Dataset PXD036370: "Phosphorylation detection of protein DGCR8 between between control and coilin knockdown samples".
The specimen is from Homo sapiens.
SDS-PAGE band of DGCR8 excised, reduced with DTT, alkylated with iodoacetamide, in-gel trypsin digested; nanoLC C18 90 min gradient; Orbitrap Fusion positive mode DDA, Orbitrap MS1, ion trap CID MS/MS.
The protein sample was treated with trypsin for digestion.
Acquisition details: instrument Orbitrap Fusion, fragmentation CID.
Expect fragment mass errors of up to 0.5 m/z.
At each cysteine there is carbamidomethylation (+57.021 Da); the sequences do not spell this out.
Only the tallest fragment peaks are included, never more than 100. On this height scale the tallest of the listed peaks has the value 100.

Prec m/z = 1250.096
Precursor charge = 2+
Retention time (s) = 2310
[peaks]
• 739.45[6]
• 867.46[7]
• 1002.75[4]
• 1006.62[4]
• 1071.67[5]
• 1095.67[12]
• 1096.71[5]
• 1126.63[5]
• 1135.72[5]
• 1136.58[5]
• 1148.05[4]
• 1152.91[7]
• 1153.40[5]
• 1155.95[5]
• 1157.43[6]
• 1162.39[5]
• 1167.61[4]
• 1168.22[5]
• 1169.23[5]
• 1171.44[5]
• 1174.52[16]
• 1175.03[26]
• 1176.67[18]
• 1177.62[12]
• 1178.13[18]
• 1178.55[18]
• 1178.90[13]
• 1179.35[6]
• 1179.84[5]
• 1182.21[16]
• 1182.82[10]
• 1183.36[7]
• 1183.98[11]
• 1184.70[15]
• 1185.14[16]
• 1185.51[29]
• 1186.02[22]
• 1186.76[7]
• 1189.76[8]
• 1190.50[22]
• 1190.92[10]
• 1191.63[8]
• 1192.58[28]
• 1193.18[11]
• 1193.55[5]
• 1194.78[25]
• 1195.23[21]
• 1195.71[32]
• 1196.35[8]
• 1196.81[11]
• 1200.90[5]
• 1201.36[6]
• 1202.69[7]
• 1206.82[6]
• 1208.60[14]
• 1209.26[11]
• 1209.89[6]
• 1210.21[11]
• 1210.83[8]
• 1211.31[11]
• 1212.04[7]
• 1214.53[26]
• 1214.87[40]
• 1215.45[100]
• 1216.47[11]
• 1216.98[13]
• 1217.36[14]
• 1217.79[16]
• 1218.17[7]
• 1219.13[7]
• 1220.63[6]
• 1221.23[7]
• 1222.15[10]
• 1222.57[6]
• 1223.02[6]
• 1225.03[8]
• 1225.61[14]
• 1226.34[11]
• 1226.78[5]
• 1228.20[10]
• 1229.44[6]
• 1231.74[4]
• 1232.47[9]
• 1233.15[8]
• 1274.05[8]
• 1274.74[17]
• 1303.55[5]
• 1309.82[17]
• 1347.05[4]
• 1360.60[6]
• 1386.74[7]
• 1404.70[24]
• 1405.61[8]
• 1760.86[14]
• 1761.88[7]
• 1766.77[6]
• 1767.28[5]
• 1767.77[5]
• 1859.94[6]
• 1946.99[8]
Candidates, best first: {"DNEEREQSSDLTPSGDVSPVKPL": "99%"}
Calculated monoisotopic mass: 2498.1773 Da
Cleavages seen: 9 of 22
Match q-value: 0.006
Protein: Microprocessor complex subunit DGCR8 (DGCR8, Q8WYQ5)
Location: 360-382
Species: Homo sapiens
Measured neutral mass: 2498.177 Da
Peptide ends: one end was not made by the enzyme
Order not shown by the fragments: R5-D10, P13-D16, P19-L23
Fragment annotation:
739.45 → y7
1006.62 → y19^2
1095.67 → y11
1096.71 → y11 isotope
1135.72 → y21^2
1190.50 → b10
1192.58 → y22^2
1303.55 → b11
1309.82 → y13
1386.74 → b12-H2O
1404.70 → b12
1405.61 → b12 isotope
1760.86 → b16
1761.88 → b16 isotope
1859.94 → b17
1946.99 → b18